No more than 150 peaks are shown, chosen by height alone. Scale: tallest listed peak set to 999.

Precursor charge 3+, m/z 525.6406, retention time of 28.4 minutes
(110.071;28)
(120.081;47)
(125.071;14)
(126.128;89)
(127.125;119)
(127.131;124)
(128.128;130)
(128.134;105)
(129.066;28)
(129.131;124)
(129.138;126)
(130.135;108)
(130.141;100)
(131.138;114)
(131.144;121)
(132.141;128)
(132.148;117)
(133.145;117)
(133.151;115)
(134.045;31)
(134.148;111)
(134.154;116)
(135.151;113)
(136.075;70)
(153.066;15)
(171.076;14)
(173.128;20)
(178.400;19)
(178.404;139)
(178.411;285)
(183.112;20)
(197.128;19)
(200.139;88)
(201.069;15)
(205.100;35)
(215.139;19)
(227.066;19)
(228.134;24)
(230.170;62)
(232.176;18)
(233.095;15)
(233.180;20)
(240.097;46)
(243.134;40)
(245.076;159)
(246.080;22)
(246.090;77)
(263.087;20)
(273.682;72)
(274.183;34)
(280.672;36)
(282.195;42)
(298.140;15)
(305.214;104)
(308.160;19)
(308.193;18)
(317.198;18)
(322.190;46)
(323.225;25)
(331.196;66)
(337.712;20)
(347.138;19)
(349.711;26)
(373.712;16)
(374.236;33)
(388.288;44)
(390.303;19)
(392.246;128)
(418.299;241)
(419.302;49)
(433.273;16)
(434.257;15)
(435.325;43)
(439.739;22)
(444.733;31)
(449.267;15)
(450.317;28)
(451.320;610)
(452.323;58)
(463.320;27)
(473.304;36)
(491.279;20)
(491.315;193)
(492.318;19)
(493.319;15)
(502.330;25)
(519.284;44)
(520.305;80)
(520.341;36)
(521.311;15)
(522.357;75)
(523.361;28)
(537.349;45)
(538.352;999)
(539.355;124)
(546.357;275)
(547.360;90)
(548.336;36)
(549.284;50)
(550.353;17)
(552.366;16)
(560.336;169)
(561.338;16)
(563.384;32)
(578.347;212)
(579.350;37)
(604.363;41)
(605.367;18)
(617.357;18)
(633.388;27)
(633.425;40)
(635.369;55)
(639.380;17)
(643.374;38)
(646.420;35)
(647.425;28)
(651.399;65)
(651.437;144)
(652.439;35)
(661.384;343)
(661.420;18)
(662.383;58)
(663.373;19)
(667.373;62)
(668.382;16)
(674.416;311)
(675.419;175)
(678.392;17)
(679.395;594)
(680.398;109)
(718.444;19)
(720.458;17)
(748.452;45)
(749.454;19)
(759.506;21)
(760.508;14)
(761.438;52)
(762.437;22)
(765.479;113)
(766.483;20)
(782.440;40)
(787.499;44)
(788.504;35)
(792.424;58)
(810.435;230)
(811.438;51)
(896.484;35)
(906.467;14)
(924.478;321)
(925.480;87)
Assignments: y(1) +K[TMTpro] (451.320), y(2) +S (538.352), y(3) +L (651.437), y(4) +N (765.479), b(1) +[TMTpro]-S (392.246), b(2) +V (491.315), b(3) +S (578.347), b(4) +T (679.395), b(5) +M (810.435), b(6) +N (924.478), y(2)-H2O (520.341), y(3)-H2O (633.425), y(4)-NH3 (748.452), y(4)-H2O++ (374.236), b(2)-H2O (473.304), b(3)-H2O (560.336), b(4)-H2O (661.384), b(5)-H2O (792.424), b(6)-H2O (906.467), a(2) (463.320), a(3) (550.353), a(4) (651.399), a(5) (782.440), a(6) (896.484), internal NL-CO (200.139), internal TM-CO (205.100), internal NL (228.134), internal TM (233.095), internal MN (246.090), internal TMN (347.138), intact tag (305.214), tag reporter (126.128), tag reporter (127.125), tag reporter (127.131), tag reporter (128.128), tag reporter (128.134), tag reporter (129.131), tag reporter (129.138), tag reporter (130.135), tag reporter (130.141), tag reporter (131.138), tag reporter (131.144), tag reporter (132.141), tag reporter (132.148), tag reporter (133.145), tag reporter (133.151), tag reporter (134.148), tag reporter (134.154), tag reporter (135.151), y(1) iso1 (452.323), b(2) iso1 (492.318), y(2) iso1 (539.355), b(3)-H2O iso1 (561.338), b(3) iso1 (579.350), y(3) iso1 (652.439), b(4)-H2O iso1 (662.383), b(4) iso1 (680.398), y(4)-NH3 iso1 (749.454), y(4) iso1 (766.483), b(5) iso1 (811.438), b(6) iso1 (925.480)
Assignment: [TMTpro]-SVSTMNLSK[TMTpro]
Conf.: 0.99
Other candidates: none
Theoretical neutral mass: 1573.8995 Da | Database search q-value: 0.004 | Precursor neutral mass: 1573.900 Da

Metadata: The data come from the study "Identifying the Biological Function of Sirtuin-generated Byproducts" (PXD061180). The sample was obtained from Homo sapiens. Conditions of this sample: strain: HCT116; material: cell lysate; extract: soluble fraction after 48-58 °C heat gradient; multiplexed treatments: water control, O-acetyl-ADP-ribose, ADP-ribose, nicotinamide, NAD, AMP (1 mM each). Proteolytic enzyme: trypsin. These are HCD spectra acquired on Orbitrap Fusion Lumos.